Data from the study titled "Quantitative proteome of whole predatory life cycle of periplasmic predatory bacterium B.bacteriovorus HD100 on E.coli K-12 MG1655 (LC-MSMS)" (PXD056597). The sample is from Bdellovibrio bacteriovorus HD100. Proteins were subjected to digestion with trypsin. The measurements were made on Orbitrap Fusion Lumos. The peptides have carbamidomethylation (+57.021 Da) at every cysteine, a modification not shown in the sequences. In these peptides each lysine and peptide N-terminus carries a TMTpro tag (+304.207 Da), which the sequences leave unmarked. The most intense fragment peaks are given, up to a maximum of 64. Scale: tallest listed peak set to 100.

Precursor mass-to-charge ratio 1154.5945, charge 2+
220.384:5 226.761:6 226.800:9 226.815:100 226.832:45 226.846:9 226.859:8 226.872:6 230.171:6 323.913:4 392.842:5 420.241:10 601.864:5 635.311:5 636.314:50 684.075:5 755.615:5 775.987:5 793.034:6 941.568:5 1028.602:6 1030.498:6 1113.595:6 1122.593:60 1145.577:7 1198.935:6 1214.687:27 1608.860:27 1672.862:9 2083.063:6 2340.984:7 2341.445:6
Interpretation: DTDPM[+15.9949]VDWSGPLVVLTSR 90%
Chemical formula: C95[13C]7H163N23[15N]2O33S | Precursor error: +0.1 ppm | Matched intensity: 44% | From protein: Tail-specific protease (prc, Q6MP94) | Protein's organism: Bdellovibrio bacteriovorus | Neutral mass: 2307.174 Da
What each peak is:
220.384 5 unknown
226.761 6 unknown
226.800 9 unknown
226.815 100 unknown
226.832 45 unknown
226.846 9 unknown
226.859 8 unknown
226.872 6 unknown
230.171 6 unknown
323.913 4 unknown
392.842 5 unknown
420.241 10 b(1)
601.864 5 unknown
635.311 5 unknown
636.314 50 b(3)
684.075 5 unknown
755.615 5 unknown
775.987 5 unknown
793.034 6 unknown
941.568 5 y(9)
1028.602 6 y(10)
1030.498 6 b(7)-CH4SO
1113.595 6 unknown
1122.593 60 parent-CH4SO^2
1145.577 7 parent-H2O^2
1198.935 6 unknown
1214.687 27 y(11)
1608.860 27 y(15)-CH4SO
1672.862 9 y(15)
2083.063 6 unknown
2340.984 7 unknown
2341.445 6 unknown